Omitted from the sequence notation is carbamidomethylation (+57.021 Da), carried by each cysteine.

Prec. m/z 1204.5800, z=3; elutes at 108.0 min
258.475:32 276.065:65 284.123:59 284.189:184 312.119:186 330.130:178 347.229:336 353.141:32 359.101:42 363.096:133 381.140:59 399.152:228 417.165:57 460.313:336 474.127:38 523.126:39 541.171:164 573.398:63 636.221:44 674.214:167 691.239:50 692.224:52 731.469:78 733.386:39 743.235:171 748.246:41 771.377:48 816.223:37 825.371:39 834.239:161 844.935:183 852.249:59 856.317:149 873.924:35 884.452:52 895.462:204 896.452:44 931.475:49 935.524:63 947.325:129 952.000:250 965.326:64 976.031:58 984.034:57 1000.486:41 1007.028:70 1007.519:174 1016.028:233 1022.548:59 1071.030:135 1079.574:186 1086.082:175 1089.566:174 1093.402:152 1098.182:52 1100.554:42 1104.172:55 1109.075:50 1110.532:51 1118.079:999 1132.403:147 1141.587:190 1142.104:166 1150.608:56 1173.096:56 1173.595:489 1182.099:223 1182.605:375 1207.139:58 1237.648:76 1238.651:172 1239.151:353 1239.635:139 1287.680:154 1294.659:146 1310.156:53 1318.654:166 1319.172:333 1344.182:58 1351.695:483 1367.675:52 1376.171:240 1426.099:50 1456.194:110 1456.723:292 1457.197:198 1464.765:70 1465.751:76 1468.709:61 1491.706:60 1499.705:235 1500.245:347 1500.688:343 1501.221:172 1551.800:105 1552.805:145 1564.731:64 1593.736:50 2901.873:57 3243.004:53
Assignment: RKEAESCDCLQGFQLTHSLGGGTGSGM(ox)GTLLISK
Conf.: 50%
Runners-up: RKEAESCDCLQGFQLTHSLGGGTGSGM(ox)GTLLLSK (confidence 50%)
Measured neutral mass: 3610.718 Da
Ions assigned (top candidate): 1118.079 y23++; 1173.595 y24-NH3++; 1351.695 y15; 1182.605 y24++ isotope; 1239.151 y25++ isotope; 347.229 y3; 460.313 y4; 952.000 y20++; 1376.171 y27++; 1499.705 y29++; 1016.028 y21++; 1182.099 y24++; 895.462 y19++; 312.119 int(EAE-H2O); 1079.574 y11; 844.935 y18++; 330.130 int(EAE); 1086.082 y23-CH4SO++; 1007.519 y21-NH3++; 1089.566 y22++; 1238.651 y25++; 1318.654 y26++; 1294.659 y14; 1552.805 y17 isotope; 363.096 int(SCD); 1456.194 y28++; 1551.800 y17; 731.469 y7; 1237.648 y13; 1464.765 y16; 1007.028 y21-H2O++; 276.065 int(CD); 573.398 y5; 935.524 y9; 1022.548 y10; 1344.182 y27-CH4SO++; 984.034 y21-CH4SO++; 1173.096 y24-H2O++; 1310.156 y26-NH3++; 1367.675 y27-NH3++; 1109.075 y23-H2O++; 523.126 int(SCDC)

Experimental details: Sample organism: Homo sapiens. MS/MS fragmentation: HCD.